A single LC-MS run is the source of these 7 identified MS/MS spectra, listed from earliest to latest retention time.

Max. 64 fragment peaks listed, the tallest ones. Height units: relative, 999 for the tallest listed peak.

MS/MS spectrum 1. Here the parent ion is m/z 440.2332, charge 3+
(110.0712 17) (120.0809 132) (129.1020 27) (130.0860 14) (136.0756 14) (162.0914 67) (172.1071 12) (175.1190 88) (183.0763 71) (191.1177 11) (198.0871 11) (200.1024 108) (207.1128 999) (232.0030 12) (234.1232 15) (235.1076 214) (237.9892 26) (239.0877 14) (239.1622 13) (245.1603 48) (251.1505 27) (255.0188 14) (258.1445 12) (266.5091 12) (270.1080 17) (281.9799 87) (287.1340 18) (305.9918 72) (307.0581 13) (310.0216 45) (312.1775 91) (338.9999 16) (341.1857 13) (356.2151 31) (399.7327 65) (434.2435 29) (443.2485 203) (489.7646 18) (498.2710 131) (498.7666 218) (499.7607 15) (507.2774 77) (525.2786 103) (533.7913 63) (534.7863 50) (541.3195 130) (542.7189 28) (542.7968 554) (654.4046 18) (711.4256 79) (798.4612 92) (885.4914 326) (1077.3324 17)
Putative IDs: {"SFAQSSGLTKHR": "99%"}
Elemental formula: C56H91N19O18; Matched intensity: 81%; Species: Homo sapiens; Measured neutral mass: 1317.678 Da
Interpreted peaks:
110.0712	imm. H
120.0809	imm. F
172.1071	int. AQ-CO
175.1190	y1+
200.1024	int. AQ
207.1128	a2+
235.1076	b2+
258.1445	int. SGL
287.1340	int. AQS
312.1775	y2+
356.2151	y6++
399.7327	y7++
434.2435	y8-H2O++
443.2485	y8++
498.2710	y9-H2O++
498.7666	y9-NH3++
507.2774	y9++
533.7913	y10-H2O++
541.3195	y4+
542.7968	y10++
654.4046	y5+
711.4256	y6+
798.4612	y7+
885.4914	y8+

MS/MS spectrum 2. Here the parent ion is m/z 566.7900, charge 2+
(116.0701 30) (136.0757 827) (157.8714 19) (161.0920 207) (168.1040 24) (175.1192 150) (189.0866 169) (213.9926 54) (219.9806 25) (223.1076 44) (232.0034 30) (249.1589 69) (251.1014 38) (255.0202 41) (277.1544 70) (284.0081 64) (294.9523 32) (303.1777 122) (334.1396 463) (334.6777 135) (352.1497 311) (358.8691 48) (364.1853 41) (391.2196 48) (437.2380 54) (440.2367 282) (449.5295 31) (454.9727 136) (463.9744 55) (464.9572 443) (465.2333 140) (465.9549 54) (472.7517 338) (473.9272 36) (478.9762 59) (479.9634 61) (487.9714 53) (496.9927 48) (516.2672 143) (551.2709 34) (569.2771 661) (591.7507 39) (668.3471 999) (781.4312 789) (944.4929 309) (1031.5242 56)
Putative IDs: {"TSYLVQ[+0.9840]HQR": "99%"}
Elemental formula: C49H77N15O16; Matched intensity: 82%; Species: Homo sapiens; Measured neutral mass: 1131.565 Da
Interpreted peaks:
136.0757	imm. Y
161.0920	a2+
175.1192	y1+
189.0866	b2+
223.1076	int. SY-CO
249.1589	int. YL-CO
251.1014	int. SY
277.1544	int. YL
303.1777	y2+
334.1396	b3-H2O+
334.6777	y5++
352.1497	b3+
364.1853	int. SYL
391.2196	y6++
437.2380	a4+
440.2367	y3+
465.2333	b4+
472.7517	y7++
516.2672	y8++
551.2709	y4-H2O+
569.2771	y4+
668.3471	y5+
781.4312	y6+
944.4929	y7+
1031.5242	y8+

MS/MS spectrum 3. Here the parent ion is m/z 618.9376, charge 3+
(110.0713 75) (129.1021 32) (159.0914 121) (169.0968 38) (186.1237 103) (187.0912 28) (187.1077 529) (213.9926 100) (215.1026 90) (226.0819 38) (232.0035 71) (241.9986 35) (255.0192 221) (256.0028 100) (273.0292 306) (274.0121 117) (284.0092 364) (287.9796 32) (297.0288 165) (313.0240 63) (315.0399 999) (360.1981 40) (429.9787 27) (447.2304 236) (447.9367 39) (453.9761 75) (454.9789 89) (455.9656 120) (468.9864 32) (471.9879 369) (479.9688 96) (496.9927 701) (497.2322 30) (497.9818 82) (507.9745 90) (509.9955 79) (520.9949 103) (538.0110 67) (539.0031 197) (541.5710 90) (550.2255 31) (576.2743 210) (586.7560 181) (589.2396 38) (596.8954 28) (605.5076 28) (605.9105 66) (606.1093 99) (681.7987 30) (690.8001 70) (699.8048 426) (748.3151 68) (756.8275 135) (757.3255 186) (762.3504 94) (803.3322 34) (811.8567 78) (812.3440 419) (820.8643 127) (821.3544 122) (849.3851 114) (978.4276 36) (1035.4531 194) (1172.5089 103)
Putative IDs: {"N[+0.9840]VQNPEHGESWESQGR": "90%"}
Elemental formula: C76H111N25O30; Matched intensity: 39%; Species: Homo sapiens; Measured neutral mass: 1853.791 Da
Interpreted peaks:
110.0713	imm. H
159.0914	imm. W
187.1077	a2+
215.1026	b2+
360.1981	y3+
447.2304	y4+
550.2255	int. PEHGE
576.2743	y5+
586.7560	y10++
690.8001	y12-H2O++
699.8048	y12++
748.3151	b13++
756.8275	y13++
757.3255	y13++ iso1
762.3504	y6+
803.3322	b7-NH3+
811.8567	y14-H2O++
812.3440	b14++
820.8643	y14++
849.3851	y7+
978.4276	y8+
1035.4531	y9+
1172.5089	y10+

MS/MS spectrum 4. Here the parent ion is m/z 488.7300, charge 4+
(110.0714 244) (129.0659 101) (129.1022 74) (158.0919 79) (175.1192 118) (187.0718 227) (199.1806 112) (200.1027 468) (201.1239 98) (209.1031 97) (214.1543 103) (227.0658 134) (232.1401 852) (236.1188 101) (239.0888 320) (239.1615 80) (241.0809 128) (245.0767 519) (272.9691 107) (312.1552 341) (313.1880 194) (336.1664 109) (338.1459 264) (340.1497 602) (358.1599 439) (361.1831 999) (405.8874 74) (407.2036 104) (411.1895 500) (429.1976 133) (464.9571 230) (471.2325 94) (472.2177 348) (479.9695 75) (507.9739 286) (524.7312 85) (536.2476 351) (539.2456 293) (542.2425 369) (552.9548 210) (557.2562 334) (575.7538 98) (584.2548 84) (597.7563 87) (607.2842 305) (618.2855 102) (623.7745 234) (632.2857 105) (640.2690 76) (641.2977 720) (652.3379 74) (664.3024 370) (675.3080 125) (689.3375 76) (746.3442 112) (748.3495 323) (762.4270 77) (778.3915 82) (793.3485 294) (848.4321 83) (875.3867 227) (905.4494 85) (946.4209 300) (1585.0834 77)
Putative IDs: {"EDIAQIPTHAEAGEQEGR via the M+1 peak": "85%"}
Elemental formula: C80H127N25O32; Matched intensity: 70%; Species: Homo sapiens; Measured neutral mass: 1950.891 Da (M+1 peak)
Interpreted peaks:
110.0714	imm. H
129.0659	int. AG
158.0919	y1-NH3+
175.1192	y1+
187.0718	int. GE
200.1027	int. AQ
209.1031	int. HA
227.0658	b2-H2O+
232.1401	y2+
236.1188	y4-H2O++
245.0767	b2+
313.1880	int. IAQ
336.1664	int. PTH
338.1459	int. HAE
340.1497	b3-H2O+
358.1599	b3+
361.1831	y3+
407.2036	int. PTHA
411.1895	b4-H2O+
429.1976	b4+
471.2325	y4-H2O+
472.2177	y4-NH3+
536.2476	int. PTHAE
539.2456	b5-H2O+
542.2425	y10++
557.2562	b5+
584.2548	y11-NH3++
607.2842	int. PTHAEA
618.2855	y5+
632.2857	y12-H2O++
641.2977	y12++
675.3080	y6+
746.3442	y7+
875.3867	y8+
946.4209	y9+

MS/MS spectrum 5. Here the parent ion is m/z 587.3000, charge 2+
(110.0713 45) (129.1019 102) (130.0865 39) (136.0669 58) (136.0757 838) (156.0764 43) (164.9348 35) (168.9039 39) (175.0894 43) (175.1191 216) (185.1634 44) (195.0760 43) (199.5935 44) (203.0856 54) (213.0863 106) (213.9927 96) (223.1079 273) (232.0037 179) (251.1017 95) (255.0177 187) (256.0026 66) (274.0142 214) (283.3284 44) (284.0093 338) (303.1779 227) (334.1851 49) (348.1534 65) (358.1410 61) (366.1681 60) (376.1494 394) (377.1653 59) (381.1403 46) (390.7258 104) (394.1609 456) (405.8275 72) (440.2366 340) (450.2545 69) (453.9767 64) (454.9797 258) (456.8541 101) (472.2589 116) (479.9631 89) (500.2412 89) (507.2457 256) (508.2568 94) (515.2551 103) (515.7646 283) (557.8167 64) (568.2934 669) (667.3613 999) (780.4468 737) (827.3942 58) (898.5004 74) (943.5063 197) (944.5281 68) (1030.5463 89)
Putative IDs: {"[+42.0106]-TSYLVQHQR": "90%"}
Elemental formula: C51H80N16O16; Matched intensity: 66%; Species: Homo sapiens; Measured neutral mass: 1172.585 Da
Interpreted peaks:
110.0713	imm. H
136.0757	imm. Y
175.1191	y1+
213.0863	b2-H2O+
223.1079	int. SY-CO
251.1017	int. SY
303.1779	y2+
334.1851	y5++
366.1681	a3+
376.1494	b3-H2O+
390.7258	y6++
394.1609	b3+
440.2366	y3+
472.2589	y7++
500.2412	b8++
507.2457	b4+
568.2934	y4+
667.3613	y5+
780.4468	y6+
943.5063	y7+
1030.5463	y8+

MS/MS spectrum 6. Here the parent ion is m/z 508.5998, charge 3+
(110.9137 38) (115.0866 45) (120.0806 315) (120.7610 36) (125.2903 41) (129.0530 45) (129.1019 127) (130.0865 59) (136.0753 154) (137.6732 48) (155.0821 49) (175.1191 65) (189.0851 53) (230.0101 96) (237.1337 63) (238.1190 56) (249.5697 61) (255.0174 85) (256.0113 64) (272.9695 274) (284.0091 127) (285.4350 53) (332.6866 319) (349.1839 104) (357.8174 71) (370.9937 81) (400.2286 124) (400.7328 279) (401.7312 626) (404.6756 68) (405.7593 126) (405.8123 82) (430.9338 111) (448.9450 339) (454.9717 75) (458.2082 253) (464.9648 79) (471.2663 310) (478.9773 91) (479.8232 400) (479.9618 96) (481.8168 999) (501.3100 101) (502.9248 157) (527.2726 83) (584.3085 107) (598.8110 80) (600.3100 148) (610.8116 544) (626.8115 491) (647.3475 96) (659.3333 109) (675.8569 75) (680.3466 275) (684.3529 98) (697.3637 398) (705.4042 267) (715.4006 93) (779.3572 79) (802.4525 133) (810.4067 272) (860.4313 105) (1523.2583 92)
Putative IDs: {"FRGFRYPEAAGPR": "99%"}
Elemental formula: C70H102N22O17; Matched intensity: 35%; Measured neutral mass: 1522.778 Da
Interpreted peaks:
120.0806	imm. F
136.0753	imm. Y
175.1191	y1+
332.6866	b5++
349.1839	y7++
400.2286	y4+
471.2663	y5+
502.9248	precursor-NH3+++
527.2726	b8++
600.3100	y6+
610.8116	y11++
626.8115	b11++
647.3475	b5-NH3+
697.3637	y7+
810.4067	b6-NH3+
860.4313	y8+

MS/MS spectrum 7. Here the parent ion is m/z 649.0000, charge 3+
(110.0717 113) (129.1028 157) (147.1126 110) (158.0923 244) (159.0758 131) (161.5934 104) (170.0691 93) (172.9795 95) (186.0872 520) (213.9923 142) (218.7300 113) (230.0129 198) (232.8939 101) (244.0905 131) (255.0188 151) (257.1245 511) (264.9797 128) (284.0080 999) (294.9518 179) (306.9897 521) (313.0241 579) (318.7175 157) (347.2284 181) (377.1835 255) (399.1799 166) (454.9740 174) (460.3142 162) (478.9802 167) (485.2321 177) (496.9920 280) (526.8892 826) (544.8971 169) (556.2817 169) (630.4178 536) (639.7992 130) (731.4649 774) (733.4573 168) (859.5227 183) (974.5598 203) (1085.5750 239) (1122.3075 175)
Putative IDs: {"NAALDAQSAEDQTGLLTVK": "99%"}
Elemental formula: C81H137N23O32; Matched intensity: 38%; Species: Homo sapiens; Measured neutral mass: 1943.978 Da
Interpreted peaks:
129.1028	y1-H2O+
147.1126	y1+
158.0923	a2+
186.0872	b2+
257.1245	b3+
347.2284	y3+
460.3142	y4+
485.2321	b5+
630.4178	y6+
731.4649	y7+
859.5227	y8+
974.5598	y9+
1085.5750	y10-H2O+

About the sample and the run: The sample was taken from Homo sapiens. Digestion protease: trypsin. The experiment used HCD for fragmentation.